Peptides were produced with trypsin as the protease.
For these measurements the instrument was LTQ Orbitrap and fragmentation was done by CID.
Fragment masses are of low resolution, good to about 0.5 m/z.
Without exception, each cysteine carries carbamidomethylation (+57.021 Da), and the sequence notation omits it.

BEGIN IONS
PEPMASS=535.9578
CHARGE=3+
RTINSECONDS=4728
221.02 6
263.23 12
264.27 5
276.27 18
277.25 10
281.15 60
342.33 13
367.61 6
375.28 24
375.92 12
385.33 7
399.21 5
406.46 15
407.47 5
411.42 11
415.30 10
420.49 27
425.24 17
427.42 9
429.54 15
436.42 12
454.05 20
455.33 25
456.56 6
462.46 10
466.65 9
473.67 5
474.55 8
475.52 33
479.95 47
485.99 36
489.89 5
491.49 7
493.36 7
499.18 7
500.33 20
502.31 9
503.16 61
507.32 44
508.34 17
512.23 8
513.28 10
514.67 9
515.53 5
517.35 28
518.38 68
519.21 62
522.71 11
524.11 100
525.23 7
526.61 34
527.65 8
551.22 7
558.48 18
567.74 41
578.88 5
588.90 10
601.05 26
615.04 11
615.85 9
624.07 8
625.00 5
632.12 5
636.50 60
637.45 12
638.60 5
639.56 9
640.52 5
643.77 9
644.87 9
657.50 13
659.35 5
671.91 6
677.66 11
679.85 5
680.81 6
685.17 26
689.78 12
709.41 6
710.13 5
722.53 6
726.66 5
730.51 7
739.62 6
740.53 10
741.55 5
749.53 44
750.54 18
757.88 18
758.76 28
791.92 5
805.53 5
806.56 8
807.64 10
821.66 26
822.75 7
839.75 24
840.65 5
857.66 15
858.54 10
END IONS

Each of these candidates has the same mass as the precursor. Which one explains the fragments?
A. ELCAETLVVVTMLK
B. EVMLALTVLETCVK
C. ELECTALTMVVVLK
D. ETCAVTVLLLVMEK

The answer is B.

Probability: 99%
Ions assigned: 342.33 [b3-H2O]; 406.46 [y3]; 407.47 [y3+i]; 429.54 [b8(2+)]; 455.33 [b4-H2O]; 475.52 [y8(2+)]; 485.99 [b9(2+)]; 507.32 [y4]; 508.34 [y4+i]; 567.74 [y10(2+)]; 601.05 [b11(2+)]; 624.07 [y11(2+)]; 636.50 [y5]; 637.45 [y5+i]; 657.50 [b6]; 689.78 [y12(2+)]; 749.53 [y6]; 750.54 [y6+i]; 857.66 [b8]; 858.54 [b8+i]